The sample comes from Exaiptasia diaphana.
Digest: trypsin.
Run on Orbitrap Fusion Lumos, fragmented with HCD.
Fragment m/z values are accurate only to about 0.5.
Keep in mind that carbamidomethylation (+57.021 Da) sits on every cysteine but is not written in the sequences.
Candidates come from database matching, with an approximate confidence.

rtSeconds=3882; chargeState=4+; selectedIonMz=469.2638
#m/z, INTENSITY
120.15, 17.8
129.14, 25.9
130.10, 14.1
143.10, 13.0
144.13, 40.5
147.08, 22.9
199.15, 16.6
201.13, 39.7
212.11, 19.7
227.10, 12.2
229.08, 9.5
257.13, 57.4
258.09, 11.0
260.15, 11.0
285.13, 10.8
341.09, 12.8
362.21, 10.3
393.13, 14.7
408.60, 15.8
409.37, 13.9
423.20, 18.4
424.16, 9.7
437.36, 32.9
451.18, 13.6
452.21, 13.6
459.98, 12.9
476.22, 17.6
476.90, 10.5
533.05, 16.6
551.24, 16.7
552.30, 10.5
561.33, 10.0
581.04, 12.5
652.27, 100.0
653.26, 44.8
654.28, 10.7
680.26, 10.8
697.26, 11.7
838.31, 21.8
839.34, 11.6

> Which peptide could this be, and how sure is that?
#1 DLKPENLLIDDKGYLK (0.99)

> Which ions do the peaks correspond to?
* 201.13 = a2
* 129.14 = y1-H2O
* 147.08 = y1
* 838.31 = y7
* 423.20 = y3
* 476.22 = y8++
* 533.05 = y9++
* 697.26 = b6
* 839.34 = y7 M+1
* 260.15 = y2
* 680.26 = b6-NH3
* 362.21 = y6++
* 229.08 = b2

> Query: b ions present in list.
b2 and b6.

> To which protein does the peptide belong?
cAMP-dependent protein kinase (A0A913X295), residues 166 to 181; it is shared, with other genes numbering 1.